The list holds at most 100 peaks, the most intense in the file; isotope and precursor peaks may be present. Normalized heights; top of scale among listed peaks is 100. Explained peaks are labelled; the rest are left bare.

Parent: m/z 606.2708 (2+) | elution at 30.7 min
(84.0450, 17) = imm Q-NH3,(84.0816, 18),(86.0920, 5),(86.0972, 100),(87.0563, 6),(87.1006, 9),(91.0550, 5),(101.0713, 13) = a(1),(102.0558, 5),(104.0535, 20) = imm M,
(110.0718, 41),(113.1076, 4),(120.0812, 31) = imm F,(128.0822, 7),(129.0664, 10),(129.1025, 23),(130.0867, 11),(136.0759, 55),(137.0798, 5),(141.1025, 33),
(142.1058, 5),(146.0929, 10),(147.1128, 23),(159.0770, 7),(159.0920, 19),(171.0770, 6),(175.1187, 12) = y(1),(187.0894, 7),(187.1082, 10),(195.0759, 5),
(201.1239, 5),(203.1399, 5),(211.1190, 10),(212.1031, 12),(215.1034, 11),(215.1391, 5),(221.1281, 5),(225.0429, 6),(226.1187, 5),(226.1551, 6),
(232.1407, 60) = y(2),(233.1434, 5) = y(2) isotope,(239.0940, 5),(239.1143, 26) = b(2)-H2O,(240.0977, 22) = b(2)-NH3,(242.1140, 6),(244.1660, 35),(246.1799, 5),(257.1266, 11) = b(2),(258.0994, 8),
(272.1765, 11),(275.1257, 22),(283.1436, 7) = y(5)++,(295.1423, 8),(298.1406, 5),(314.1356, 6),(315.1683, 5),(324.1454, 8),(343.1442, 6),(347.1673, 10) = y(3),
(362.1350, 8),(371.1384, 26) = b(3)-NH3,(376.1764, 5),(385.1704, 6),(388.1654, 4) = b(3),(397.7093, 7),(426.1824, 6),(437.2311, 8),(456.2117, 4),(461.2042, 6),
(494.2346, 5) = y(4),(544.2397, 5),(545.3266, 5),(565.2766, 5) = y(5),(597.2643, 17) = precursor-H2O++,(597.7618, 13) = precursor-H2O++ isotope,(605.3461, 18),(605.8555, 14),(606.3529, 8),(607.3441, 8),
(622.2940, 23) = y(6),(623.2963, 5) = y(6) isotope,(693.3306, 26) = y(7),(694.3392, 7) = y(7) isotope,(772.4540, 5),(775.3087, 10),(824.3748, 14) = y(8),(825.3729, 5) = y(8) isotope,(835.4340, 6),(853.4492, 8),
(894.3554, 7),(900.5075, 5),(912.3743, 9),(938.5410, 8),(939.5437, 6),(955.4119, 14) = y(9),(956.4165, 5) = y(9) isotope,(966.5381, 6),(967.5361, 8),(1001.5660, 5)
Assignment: QQMMAGAFN(+0.98)GR (confidence 0.99)
Elemental formula: C49H78N16O16S2
Calculated mass: 1210.5223 Da
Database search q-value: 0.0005

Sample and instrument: Proteins were digested with trypsin. Fragmentation mode: HCD.